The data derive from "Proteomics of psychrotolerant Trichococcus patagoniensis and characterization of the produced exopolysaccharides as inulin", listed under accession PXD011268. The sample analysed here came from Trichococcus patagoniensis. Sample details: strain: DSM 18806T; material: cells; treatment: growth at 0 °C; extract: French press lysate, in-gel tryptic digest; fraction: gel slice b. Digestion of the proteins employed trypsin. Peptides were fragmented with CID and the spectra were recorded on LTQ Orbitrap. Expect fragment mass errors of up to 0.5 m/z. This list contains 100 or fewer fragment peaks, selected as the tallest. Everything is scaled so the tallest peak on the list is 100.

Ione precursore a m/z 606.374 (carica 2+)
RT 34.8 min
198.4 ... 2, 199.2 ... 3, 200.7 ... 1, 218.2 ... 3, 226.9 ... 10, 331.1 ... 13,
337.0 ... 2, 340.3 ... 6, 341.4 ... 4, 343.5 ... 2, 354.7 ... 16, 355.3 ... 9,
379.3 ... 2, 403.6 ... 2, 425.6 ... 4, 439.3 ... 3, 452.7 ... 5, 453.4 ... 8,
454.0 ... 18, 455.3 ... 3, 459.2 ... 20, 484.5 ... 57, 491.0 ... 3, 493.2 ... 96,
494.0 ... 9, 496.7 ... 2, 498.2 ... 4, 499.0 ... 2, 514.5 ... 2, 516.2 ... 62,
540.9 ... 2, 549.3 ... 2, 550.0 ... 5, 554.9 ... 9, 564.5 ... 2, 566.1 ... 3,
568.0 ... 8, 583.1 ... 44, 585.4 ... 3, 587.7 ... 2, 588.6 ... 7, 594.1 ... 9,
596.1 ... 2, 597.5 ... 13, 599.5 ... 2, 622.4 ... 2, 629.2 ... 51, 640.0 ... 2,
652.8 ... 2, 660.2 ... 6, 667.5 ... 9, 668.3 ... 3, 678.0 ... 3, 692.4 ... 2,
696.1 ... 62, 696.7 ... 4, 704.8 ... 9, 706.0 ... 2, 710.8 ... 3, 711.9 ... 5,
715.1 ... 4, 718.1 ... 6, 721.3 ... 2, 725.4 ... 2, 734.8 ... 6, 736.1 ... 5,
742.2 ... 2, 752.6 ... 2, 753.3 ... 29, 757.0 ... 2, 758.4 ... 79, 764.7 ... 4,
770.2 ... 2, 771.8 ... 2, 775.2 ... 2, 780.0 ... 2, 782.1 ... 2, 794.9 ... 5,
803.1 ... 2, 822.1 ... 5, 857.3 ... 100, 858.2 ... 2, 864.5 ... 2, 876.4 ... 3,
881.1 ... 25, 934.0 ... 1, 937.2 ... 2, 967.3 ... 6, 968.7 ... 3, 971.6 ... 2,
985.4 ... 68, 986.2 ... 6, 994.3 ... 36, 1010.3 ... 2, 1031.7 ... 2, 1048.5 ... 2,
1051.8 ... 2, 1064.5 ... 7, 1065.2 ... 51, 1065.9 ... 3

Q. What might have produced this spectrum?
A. LLQVEIGQLAK (prob. 99%)

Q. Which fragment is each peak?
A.
857.3,y8
493.2,y9^2
758.4,y7
985.4,y9
696.1,b6
516.2,y5
1065.2,b10
629.2,y6
583.1,b5
994.3,b9
753.3,b7
881.1,b8
459.2,y4
454.0,b4
331.1,y3
597.5,parent-18^2
226.9,b2
355.3,b3
967.3,y9-18
566.1,b5-17
337.0,b3-18
1048.5,b10-17
858.2,y8 isotope